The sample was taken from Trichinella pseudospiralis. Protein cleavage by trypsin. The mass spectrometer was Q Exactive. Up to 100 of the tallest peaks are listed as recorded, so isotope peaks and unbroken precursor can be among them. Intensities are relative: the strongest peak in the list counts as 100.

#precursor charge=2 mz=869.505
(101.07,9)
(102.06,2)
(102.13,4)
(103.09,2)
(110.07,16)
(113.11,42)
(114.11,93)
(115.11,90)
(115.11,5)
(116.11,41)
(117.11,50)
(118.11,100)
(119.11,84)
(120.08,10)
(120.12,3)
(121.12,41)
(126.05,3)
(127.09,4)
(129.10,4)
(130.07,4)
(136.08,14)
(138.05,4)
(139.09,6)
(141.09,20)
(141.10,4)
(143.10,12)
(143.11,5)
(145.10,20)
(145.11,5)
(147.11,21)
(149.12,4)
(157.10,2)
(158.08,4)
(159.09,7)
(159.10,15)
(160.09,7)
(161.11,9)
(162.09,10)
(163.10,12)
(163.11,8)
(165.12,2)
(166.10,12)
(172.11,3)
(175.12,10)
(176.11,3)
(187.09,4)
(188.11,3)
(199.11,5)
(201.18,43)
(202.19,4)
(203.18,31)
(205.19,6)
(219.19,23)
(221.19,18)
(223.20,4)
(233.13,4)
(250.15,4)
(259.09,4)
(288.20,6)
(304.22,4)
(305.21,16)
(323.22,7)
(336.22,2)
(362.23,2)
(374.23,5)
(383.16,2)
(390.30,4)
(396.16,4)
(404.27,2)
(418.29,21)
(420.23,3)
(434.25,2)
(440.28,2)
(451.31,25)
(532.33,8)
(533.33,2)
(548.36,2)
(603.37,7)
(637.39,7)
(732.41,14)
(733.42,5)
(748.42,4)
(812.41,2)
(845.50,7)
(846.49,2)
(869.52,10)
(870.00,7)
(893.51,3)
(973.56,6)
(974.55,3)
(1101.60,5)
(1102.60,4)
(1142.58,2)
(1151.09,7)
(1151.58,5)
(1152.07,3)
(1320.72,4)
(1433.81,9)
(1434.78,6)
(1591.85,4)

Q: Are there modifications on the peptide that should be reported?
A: Yes, the peptide carries an iTRAQ 8-plex tag on the N-terminus and an iTRAQ 8-plex tag on K9.

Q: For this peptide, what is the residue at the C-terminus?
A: Lysine (K)

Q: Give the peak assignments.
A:
451.31,y1
637.39,y2
893.51,y4
1320.72,y8
418.29,b1
532.33,b2
603.37,b3
732.41,b4
845.50,b5
973.56,b6
1101.60,b7
748.42,y3-NH3
390.30,a1
101.07,Imm-Q
102.06,Imm-E
159.09,Imm-W
305.21,tag ion
113.11,reporter ion
114.11,reporter ion
115.11,reporter ion
115.11,reporter ion
116.11,reporter ion
117.11,reporter ion
118.11,reporter ion
119.11,reporter ion
120.12,reporter ion
121.12,reporter ion
533.33,b2 M+1
733.42,b4 M+1
846.49,b5 M+1
1102.60,b7 M+1

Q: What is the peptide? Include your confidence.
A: {"(itraq8)-LNAEIQQWK(itraq8)": "99%"}

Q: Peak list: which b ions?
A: b1, b2, b3, b4, b5, b6 and b7.